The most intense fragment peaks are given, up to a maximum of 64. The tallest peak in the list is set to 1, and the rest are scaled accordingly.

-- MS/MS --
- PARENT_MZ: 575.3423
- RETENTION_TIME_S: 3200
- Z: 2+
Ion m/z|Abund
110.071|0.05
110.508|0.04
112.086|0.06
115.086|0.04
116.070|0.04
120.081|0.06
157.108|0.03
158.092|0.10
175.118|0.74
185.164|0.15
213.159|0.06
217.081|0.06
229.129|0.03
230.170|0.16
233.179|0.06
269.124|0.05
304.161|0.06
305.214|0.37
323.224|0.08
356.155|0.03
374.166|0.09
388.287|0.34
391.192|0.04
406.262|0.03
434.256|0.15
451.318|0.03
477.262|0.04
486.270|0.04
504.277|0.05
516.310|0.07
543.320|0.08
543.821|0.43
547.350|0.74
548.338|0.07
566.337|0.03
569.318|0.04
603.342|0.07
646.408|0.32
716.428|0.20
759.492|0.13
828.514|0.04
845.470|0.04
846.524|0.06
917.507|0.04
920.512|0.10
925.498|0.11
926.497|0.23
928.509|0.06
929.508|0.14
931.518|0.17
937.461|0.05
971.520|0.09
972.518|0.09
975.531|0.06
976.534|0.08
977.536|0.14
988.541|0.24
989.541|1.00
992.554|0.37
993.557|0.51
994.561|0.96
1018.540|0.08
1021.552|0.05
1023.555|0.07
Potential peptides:
* [TMTpro]-EIVISER [99%]
Formula: C44[13C]7H89N11[15N]2O16
Precursor error: -2.2 ppm
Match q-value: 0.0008
Protein match: Versican core protein (VCAN, P13611)
Residues: 1905-1911
Organism: Homo sapiens
Precursor neutral mass: 1148.670 Da
Order not fixed by the main ion series: none
Peak labels:
175.118: y1
304.161: y2
391.192: y3
504.277: y4
603.342: y5
716.428: y6
434.256: b1
646.408: b3
759.492: b4
846.524: b5
157.108: y1-H2O
158.092: y1-NH3
374.166: y3-NH3
486.270: y4-H2O
828.514: b5-H2O
406.262: a1
566.337: p-H2O++
112.086: Imm-R-NH3
305.214: whole tag

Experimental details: This sample is of Homo sapiens origin. Digest: trypsin. Peptides were fragmented with HCD and the spectra were recorded on Orbitrap Exploris 480.